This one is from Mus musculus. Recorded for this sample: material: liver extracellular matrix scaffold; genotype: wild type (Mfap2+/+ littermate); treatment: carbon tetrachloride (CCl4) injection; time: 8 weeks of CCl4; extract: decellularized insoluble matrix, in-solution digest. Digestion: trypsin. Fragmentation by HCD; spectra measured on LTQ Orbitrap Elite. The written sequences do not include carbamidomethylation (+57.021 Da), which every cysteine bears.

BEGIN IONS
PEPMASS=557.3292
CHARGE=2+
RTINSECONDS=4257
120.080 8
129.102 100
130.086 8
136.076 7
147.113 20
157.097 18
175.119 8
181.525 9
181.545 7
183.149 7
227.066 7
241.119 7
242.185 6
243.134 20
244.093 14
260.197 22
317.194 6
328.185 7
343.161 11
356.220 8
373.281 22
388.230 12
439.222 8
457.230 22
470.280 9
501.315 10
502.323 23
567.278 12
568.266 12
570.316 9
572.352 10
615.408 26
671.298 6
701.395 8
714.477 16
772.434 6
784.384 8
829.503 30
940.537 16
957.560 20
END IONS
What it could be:
1) GVQDVLEILK	very strong, 99%
Theoretical neutral mass: 1112.6441 Da; Explained intensity: 72%; Bond coverage: 8 of 9; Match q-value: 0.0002; From protein: 2-Hydroxyacid oxidase 1 (Hao1, Q9WU19); Position in protein: 328-337
Explained peaks: 129.102 -> a2 | 829.503 -> y7 | 615.408 -> y5 | 502.323 -> y4 | 373.281 -> y3 | 457.230 -> internal-DVLE | 260.197 -> y2 | 957.560 -> y8 | 243.134 -> internal-LE | 147.113 -> y1 | 157.097 -> b2 | 714.477 -> y6 | 940.537 -> y8-NH3 | 244.093 -> internal-QD | 343.161 -> internal-VQD | 470.280 -> y8-H2O²⁺ | 356.220 -> internal-LEI | 130.086 -> y1-NH3 | 328.185 -> internal-DVL | 242.185 -> y2-H2O